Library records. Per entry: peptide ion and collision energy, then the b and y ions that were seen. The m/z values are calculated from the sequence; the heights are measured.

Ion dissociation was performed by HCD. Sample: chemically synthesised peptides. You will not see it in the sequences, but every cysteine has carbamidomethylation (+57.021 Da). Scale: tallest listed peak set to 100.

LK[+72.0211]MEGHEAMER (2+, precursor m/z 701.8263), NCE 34
175.1190 50 y1
304.1616 3 y2
314.2074 41 b2
318.1445 3 y5++
386.6740 4 y6++
415.1847 6 y7++
435.2020 4 y3
445.2479 4 b3
506.2391 18 y4
545.2263 14 y9++
631.3120 3 b5
635.2817 16 y5
645.2843 28 y10++
768.3709 3 b6
829.3621 41 y7
897.4135 3 b7
958.4047 43 y8
1089.4452 100 y9
1289.5613 7 y10

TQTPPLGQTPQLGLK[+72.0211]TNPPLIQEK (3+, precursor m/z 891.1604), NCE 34
147.1128 10 y1
230.1135 40 b2
276.1554 5 y2
331.1612 13 b3
364.2211 2 y6++
404.2140 13 y3
412.7475 17 y7++
517.2980 10 y4
620.3508 3 y10++
630.3821 3 y5
638.3508 4 b6
695.3723 8 b7
727.4349 17 y6
823.4308 5 b8
824.4876 100 y7
924.4785 11 b9
924.4967 11 b17++
938.5306 19 y8
1039.5782 24 y9
1122.6335 18 y20++
1171.1599 4 y21++
1239.6943 8 y10
1319.6954 3 b13
1352.7784 8 y11
1409.7998 6 y12

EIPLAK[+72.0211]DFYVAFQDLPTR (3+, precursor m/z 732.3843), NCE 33
175.1190 87 y1
243.1339 16 b2
276.1666 6 y2
373.2194 67 y3
486.3035 100 y4
575.2950 10 b9++
601.3304 68 y5
724.4240 9 b6
729.3890 77 y6
876.4574 93 y7
947.4945 100 y8
986.5193 19 b8
1046.5629 43 y9
1149.5826 16 b9
1209.6262 17 y10

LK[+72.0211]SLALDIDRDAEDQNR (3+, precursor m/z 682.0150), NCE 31
175.1190 21 y1
201.1234 4 b3++
289.1619 2 y2
314.2074 25 b2
331.1486 1 y5++
401.2395 9 b3
417.2205 13 y3
502.2312 6 y8++
521.2950 1 b9++
532.2474 2 y4
585.3607 1 b5
616.2867 3 y10++
730.3422 8 y12++
732.3271 5 y6
765.8608 11 y13++
814.4123 1 b14++
822.4028 17 y14++
847.3541 1 y7
865.9188 100 y15++
878.4416 1 b15++
965.9769 19 y16++
1003.4551 1 y8

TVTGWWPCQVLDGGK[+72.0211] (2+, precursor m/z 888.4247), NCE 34
201.1234 29 b2
276.1554 22 y2
302.1711 100 b3
333.1768 14 y3
448.2038 54 y4
561.2878 35 y5

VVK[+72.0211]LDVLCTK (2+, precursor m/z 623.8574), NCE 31
147.1128 92 y1
199.1441 100 b2
248.1605 33 y2
399.2602 83 b3
512.3442 3 b4
521.2752 7 y4
627.3712 5 b5
1100.6021 2 b9

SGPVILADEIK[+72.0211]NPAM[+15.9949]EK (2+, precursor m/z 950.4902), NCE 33
145.0608 4 b2
147.1128 17 y1
242.1135 39 b3
276.1554 4 y2
341.1819 67 b4
423.1908 22 y3
454.2660 50 b5
494.2279 7 y4
567.3501 13 b6
591.2807 100 y5
638.3872 8 b7
705.3236 41 y6
877.4375 6 b16++
882.4567 8 b9
905.4397 34 y7
1018.5237 12 y8
1147.5664 12 y9
1262.5933 26 y10
1333.6304 50 y11
1446.7145 44 y12
1559.7986 10 y13

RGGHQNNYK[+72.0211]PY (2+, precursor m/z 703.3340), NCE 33
182.0812 2 y1
268.6380 1 b5++
271.1513 1 b3
279.1339 100 y2
325.6595 4 b6++
382.6810 31 b7++
408.2102 6 b4
464.2126 16 b8++
479.2500 8 y3
536.2688 5 b5
564.2707 14 b9++
650.3117 4 b6
764.3547 9 b7
927.4180 42 b8
1127.5341 67 b9

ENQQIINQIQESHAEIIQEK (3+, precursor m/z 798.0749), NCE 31
147.1128 100 y1
244.0928 87 b2
276.1554 59 y2
372.1514 74 b3
404.2140 56 y3
500.2100 69 b4
517.2980 52 y4
527.7800 29 y9++
613.2940 64 b5
630.3821 26 y5
656.3306 19 y11++
712.8726 26 y12++
726.3781 17 b6
776.9019 15 y13++
817.4001 37 b14++
830.4618 25 y7
833.9234 36 y14++
890.4654 62 y15++
947.0074 41 y16++
967.5208 21 y8
1054.5527 18 y9
1183.5953 44 y10
1209.6222 7 b10
1311.6539 14 y11
1424.7380 22 y12

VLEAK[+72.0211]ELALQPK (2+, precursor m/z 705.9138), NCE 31
147.1128 15 y1
213.1598 90 b2
244.1656 100 y2
342.2024 34 b3
372.2242 28 y3
413.2395 15 b4
428.2448 2 b7++
485.3082 20 y4
499.7977 13 y8++
535.3162 1 y9++
556.3453 47 y5
613.3555 6 b5
656.3796 6 y11++
669.4294 31 y6
742.3981 6 b6
798.4720 55 y7
855.4822 8 b7
926.5193 8 b8
998.5881 34 y8
1039.6034 1 b9
1069.6252 43 y9
1167.6620 1 b10
1198.6677 33 y10
1311.7518 2 y11

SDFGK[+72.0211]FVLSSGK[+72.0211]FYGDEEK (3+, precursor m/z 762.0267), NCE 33
147.1128 14 y1
203.0663 10 b2
276.1554 16 y2
350.1347 5 b3
370.6585 1 y6++
407.1561 2 b4
427.2082 1 b7++
520.2249 10 y4
544.2507 7 y8++
572.7615 1 y9++
577.2464 65 y5
607.2722 28 b5
740.3098 76 y6
754.3406 26 b6
853.4091 21 b7
854.4169 11 b14++
887.3781 100 y7
966.4931 9 b8
1053.5251 2 b9
1087.4943 13 y8
1144.5157 26 y9
1231.5477 21 y10
1318.5797 26 y11
1397.6947 1 b12
1431.6638 9 y12
1530.7322 2 y13